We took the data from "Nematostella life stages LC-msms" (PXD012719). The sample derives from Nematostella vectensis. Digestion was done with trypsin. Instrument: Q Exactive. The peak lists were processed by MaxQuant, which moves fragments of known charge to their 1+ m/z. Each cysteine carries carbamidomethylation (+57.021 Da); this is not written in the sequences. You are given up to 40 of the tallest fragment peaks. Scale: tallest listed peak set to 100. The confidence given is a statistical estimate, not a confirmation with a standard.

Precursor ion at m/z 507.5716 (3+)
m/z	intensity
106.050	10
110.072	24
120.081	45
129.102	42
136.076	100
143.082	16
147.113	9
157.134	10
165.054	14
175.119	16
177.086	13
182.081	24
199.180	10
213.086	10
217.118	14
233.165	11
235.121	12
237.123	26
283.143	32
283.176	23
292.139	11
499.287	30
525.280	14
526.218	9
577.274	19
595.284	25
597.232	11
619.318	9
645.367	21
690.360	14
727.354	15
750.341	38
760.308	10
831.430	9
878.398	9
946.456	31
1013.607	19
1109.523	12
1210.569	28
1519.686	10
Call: YFTYDGEGGVEKR - very high
Modifications: none
Calculated monoisotopic mass: 1519.6943 Da
Mass error: -0.9 ppm
Matched intensity: 37%
Bonds covered: 6 of 12
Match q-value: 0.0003
Protein: MACPF domain-containing protein (NEMVEDRAFT_v1g204809, A7S0A0)
Residues: 517-529
Measured neutral mass: 1519.693 Da
Order not shown by the fragments: Y1-F2, G6-E7, G8-K12
Peaks accounted for: 120.081: imm(F), 136.076: imm(Y), 175.119: y1, 283.143: a2, 645.367: y6, 831.430: y8, 946.456: y9, 1109.523: y10, 1210.569: y11